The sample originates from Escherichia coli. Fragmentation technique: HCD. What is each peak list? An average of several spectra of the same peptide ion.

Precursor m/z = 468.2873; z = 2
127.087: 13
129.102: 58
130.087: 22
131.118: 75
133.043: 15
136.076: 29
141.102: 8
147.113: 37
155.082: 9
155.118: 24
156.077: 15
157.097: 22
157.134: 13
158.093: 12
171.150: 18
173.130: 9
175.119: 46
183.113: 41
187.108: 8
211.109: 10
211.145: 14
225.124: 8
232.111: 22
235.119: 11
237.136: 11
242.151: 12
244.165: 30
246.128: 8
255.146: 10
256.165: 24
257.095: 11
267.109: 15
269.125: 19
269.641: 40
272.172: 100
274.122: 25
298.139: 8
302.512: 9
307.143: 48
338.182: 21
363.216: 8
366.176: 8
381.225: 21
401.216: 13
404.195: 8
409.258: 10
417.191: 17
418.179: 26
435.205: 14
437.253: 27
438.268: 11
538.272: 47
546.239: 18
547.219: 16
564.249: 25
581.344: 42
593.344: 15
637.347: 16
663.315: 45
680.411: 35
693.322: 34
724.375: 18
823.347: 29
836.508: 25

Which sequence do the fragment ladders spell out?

Neutral precursor mass: 934.560 Da, from m/z 468.2873 at charge 2+.

y series, reading in from the C-terminus, initial value water plus a proton (19.018):
y1 147.113: +128.095 = K
y2 244.165: +97.052 = P
y3 381.225: +137.060 = H
y5 581.344: +200.119 = perhaps L/I + S, or T + V (order unknown)
y6 680.411: +99.067 = V
y? 836.508: +156.097 = perhaps R, or G + V (order unknown)
Subtracting the last y ion from MH+: 99.06 = V

b series from the N-terminal end, starting value H+ (1.007):
b? 157.097: +156.090 = perhaps R, or G + V (order unknown)
b? 256.165: +99.068 = V

Given the precursor mass, the b ion at 157.097 and the y ion at 836.508 break bonds that are 57.03 apart: G

The steps fix VGVV{200.119}HPK, where a mass stands for residues that they leave open.

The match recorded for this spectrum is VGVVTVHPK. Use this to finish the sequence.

200.119: TV, 200.116 by calculation
Peptide mass: 934.560 Da (calculated).

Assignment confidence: confident, 99%
Annotation:
147.113  y1 +K
244.165  y2 +P
381.225  y3 +H
581.344  y5 +TV
680.411  y6 +V
836.508  y8 +GV
157.097  b2 +VG
256.165  b3 +V
130.087  y1-17
363.216  y3-18
438.268  b5-18
129.102  a2
338.182  int TVH
437.253  int VTVH